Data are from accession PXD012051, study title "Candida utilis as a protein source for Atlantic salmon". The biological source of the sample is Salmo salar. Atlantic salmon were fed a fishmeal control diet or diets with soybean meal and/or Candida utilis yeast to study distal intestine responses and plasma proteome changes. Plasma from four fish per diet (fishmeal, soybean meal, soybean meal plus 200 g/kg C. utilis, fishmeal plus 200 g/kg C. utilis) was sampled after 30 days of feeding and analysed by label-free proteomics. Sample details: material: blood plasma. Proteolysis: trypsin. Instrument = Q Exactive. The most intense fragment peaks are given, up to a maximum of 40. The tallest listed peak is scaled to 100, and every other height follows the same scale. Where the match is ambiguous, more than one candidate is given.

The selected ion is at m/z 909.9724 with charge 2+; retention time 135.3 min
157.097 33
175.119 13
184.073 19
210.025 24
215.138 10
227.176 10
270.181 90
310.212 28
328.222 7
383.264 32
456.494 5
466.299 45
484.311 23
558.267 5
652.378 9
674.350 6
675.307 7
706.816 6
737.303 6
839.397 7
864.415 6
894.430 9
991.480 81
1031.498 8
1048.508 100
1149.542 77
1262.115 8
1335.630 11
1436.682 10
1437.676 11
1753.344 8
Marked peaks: 175.119 is y1 +R, 894.430 is y8, 991.480 is y9 +P, 1048.508 is y10 +G, 1149.542 is y11 +T, 1335.630 is y12 +W, 1436.682 is y13 +T, 157.097 is b1 +(+43.01)-I, 270.181 is b2 +I, 383.264 is b3 +I, 484.311 is b4 +T, 466.299 is b4-18, 652.378 is b5-18, 215.138 is int. IT, 227.176 is int. II, 310.212 is int. IIT-18, 328.222 is int. IIT, 1437.676 is y13+i
Possible identities:
- (+43.01)-IIITWTGPPSEVSGYR	probable, 90%
PTMs: carbamylation on the N-terminus; Molecular formula: C83H127N21O25; Monoisotopic mass: 1817.9312 Da; Precursor mass error: -0.5 ppm; Bond coverage: 9 of 15; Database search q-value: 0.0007; Measured neutral mass: 1817.930 Da